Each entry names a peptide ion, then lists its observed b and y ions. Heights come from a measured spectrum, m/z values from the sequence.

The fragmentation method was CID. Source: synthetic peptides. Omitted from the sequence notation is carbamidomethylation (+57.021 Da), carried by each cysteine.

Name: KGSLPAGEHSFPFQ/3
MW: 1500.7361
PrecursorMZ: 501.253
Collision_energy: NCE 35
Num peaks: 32
147.0764 4 y1
186.1237 1 b2
242.1499 1 b5++
294.1448 2 y2
306.1792 1 b7++
370.7005 1 b8++
386.2398 1 b4
391.1976 8 y3
439.2299 1 b9++
474.7141 1 y8++
482.7460 1 b10++
483.2926 1 b5
510.2327 1 y9++
538.2660 1 y4
554.3297 1 b6
556.2802 23 b11++
558.7591 1 y10++
604.8066 13 b12++
625.2980 1 y5
658.8171 1 y12++
678.3408 100 b13++
687.3279 2 y13++
740.3937 1 b8
762.3569 1 y6
877.4526 1 b9
891.3995 1 y7
948.4210 1 y8
964.4847 1 b10
1019.4581 1 y9
1111.5531 1 b11
1116.5109 1 y10
1229.5950 1 y11

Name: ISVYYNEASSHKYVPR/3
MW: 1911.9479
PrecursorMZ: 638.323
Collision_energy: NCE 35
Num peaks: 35
186.1237 1 y3++
201.1234 3 b2
272.1717 2 y2
300.1918 2 b3
331.7029 1 y5++
371.2401 1 y3
400.2323 1 y6++
443.7483 2 y7++
463.2551 2 b4
487.2643 3 y8++
522.7829 4 y9++
534.3035 3 y4
587.3042 3 y10++
626.2856 10 b11++
626.3184 10 b5
644.3256 5 y11++
662.3984 2 y5
690.3331 1 b12++
725.8573 35 y12++
740.3614 1 b6
771.8648 1 b13++
799.4573 1 y6
807.3890 100 y13++
821.3990 1 b14++
856.9232 78 y14++
869.4039 2 b7
886.4894 1 y7
900.4392 47 y15++
940.4411 1 b8
973.5214 1 y8
1027.4731 1 b9
1044.5585 1 y9
1173.6011 1 y10
1251.5641 1 b11
1287.6440 1 y11

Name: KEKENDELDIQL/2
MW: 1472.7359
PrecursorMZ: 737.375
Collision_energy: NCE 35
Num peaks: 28
258.1448 1 b2
260.1605 8 y2
372.6798 1 b6++
373.2445 9 y3
386.2398 2 b3
437.2010 1 b7++
488.2715 2 y4
493.7431 2 b8++
515.2824 3 b4
551.2566 17 b9++
601.3555 4 y5
607.7986 17 b10++
608.8064 6 y10++
629.3253 3 b5
671.8279 100 b11++
673.3277 4 y11++
730.3981 1 y6
744.3522 15 b6
845.4251 1 y7
873.3948 12 b7
959.4680 1 y8
986.4789 23 b8
1088.5106 1 y9
1101.5059 49 b9
1214.5900 63 b10
1216.6056 6 y10
1342.6486 1 b11
1345.6482 4 y11

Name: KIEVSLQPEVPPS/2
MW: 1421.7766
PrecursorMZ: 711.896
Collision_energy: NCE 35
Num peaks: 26
203.1026 1 y2
242.1863 2 b2
300.1554 13 y3
371.2289 3 b3
399.2238 2 y4
448.2660 3 b8++
470.2973 5 b4
528.2664 4 y5
557.3293 5 b5
562.3215 6 b10++
610.8479 11 b11++
625.3192 15 y6
659.3743 100 b12++
670.4134 10 b6
753.3777 4 y7
798.4720 12 b7
866.4618 3 y8
895.5247 6 b8
953.4938 3 y9
1024.5674 2 b9
1052.5623 2 y10
1123.6357 26 b10
1181.6049 8 y11
1220.6885 2 b11
1294.6890 4 y12
1317.7413 1 b12

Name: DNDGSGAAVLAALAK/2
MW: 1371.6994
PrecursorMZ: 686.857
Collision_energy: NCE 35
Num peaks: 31
218.1499 8 y2
230.0771 9 b2
331.2340 18 y3
343.2340 1 y7++
345.1041 4 b3
402.1255 36 b4
402.2711 36 y4
414.2711 3 y9++
473.3082 43 y5
486.2979 3 y11++
489.1576 7 b5
514.8086 4 y12++
546.1790 6 b6
572.3220 27 y13++
586.3923 72 y6
617.2162 15 b7
629.3435 18 y14++
685.4607 1 y7
756.4978 100 y8
787.3217 15 b9
827.5349 31 y9
884.5564 87 y10
900.4058 14 b10
971.4429 56 b11
971.5884 56 y11
1028.6099 17 y12
1042.4800 10 b12
1143.6368 45 y13
1155.5641 13 b13
1226.6012 9 b14
1257.6797 1 y14

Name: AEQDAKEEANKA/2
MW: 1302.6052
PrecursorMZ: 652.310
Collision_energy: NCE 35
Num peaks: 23
201.0870 8 b2
218.1499 12 y2
329.1456 10 b3
332.1928 6 y3
395.2087 1 y7++
403.2299 15 y4
444.1725 23 b4
515.2096 21 b5
532.2725 13 y5
543.7385 54 b10++
552.2700 32 y10++
607.7860 14 b11++
616.7913 12 y11++
643.3046 100 b6
661.3151 6 y6
772.3472 20 b7
789.4101 16 y7
860.4472 24 y8
901.3898 15 b8
972.4269 19 b9
975.4742 31 y9
1086.4698 28 b10
1103.5327 6 y10

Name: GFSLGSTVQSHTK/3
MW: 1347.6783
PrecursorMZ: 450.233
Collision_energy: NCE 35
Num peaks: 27
147.1128 1 y1
205.0972 10 b2
236.6293 1 y4++
248.1605 1 y2
292.1292 3 b3
300.6586 1 y5++
350.1928 1 y6++
385.2194 1 y3
400.7167 1 y7++
405.2133 2 b4
444.2327 7 y8++
462.2347 1 b5
472.7434 23 y9++
529.2855 6 y10++
549.2667 1 b6
551.2698 1 b11++
572.8015 100 y11++
600.3100 4 y5
646.3357 1 y12++
650.3144 1 b7
699.3784 1 y6
749.3828 1 b8
800.4261 1 y7
877.4414 1 b9
887.4581 1 y8
944.4796 1 y9
1057.5636 1 y10

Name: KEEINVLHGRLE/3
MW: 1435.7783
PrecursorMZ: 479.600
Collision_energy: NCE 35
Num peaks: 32
148.0604 2 y1
194.0974 1 b3++
209.1264 1 y3++
237.6372 1 y4++
258.1448 1 b2
261.1445 2 y2
306.1666 52 y5++
307.6609 3 b5++
357.1951 9 b6++
362.7086 13 y6++
387.1874 3 b3
412.2429 4 y7++
413.7371 2 b7++
417.2456 2 y3
469.2643 6 y8++
474.2671 100 y4
482.2665 1 b8++
500.2715 2 b4
510.7773 1 b9++
525.8063 15 y9++
588.8278 2 b10++
590.3276 47 y10++
611.3260 99 y5
614.3144 11 b5
654.8489 81 y11++
713.3828 32 b6
724.4100 17 y6
823.4785 2 y7
826.4669 13 b7
937.5214 3 y8
963.5258 1 b8
1050.6055 1 y9

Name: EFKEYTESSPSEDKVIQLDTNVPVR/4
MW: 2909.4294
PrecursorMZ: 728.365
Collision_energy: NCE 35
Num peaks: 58
235.6579 1 y4++
274.1874 1 y2
277.1183 1 b2
292.6794 1 y5++
343.2032 1 y6++
349.1632 1 b5++
371.2401 23 y3
400.7167 2 y7++
405.2133 1 b3
457.2587 3 y8++
461.2769 1 y12+++
464.2083 2 b7++
470.3085 10 y4
521.2880 5 y9++
534.2559 5 b4
542.6334 13 y14+++
551.2404 16 b9++
553.2458 1 b14+++
571.6441 1 y15+++
577.8300 1 y10++
584.3515 12 y5
586.2686 3 b15+++
623.9633 30 b16+++
627.3643 7 y11++
643.2828 2 b11++
662.0164 3 y18+++
685.3992 11 y6
691.4117 3 y12++
697.3192 2 b5
704.3442 11 b18+++
707.8041 6 b12++
738.7131 1 y20+++
742.6865 1 b19+++
748.9252 1 y13++
765.3176 1 b13++
798.3668 2 b6
800.4261 13 y7
829.3651 3 b14++
878.8992 4 b15++
879.7571 4 b23+++
905.4889 100 y16++
912.7798 2 b24+++
913.5101 10 y8
927.4094 6 b7
927.8029 6 y24+++
935.4413 32 b16++
949.0049 8 y17++
992.5209 8 y18++
999.4706 12 b17++
1014.4415 5 b8
1041.5687 3 y9
1056.0126 2 b18++
1057.0422 3 y19++
1101.4735 15 b9
1107.5660 1 y20++
1113.5261 4 b19++
1164.0499 2 b20++
1317.6665 1 y23++

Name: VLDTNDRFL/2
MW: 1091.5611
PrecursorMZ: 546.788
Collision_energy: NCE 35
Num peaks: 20
213.1598 25 b2
275.6528 1 y4++
279.1703 8 y2
328.1867 10 b3
383.1981 1 y6++
407.7063 2 b7++
429.2344 7 b4
435.2714 9 y3
440.7116 6 y7++
481.2405 30 b8++
497.2536 14 y8++
543.2773 1 b5
550.2984 1 y4
658.3043 2 b6
664.3413 13 y5
765.3890 20 y6
814.4053 9 b7
880.4159 100 y7
961.4738 6 b8
993.5000 4 y8

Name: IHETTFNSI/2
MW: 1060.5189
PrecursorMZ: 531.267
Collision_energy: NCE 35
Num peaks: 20
219.1339 21 y2
241.1239 1 b4++
251.1503 3 b2
291.6477 1 b5++
333.1768 8 y3
365.1819 2 b6++
380.1928 4 b3
422.2034 6 b7++
465.7194 100 b8++
474.7247 19 y8++
480.2453 11 y4
481.2405 10 b4
581.2930 5 y5
582.2882 19 b5
682.3406 1 y6
729.3566 22 b6
811.3832 3 y7
843.3995 40 b7
930.4316 33 b8
948.4421 2 y8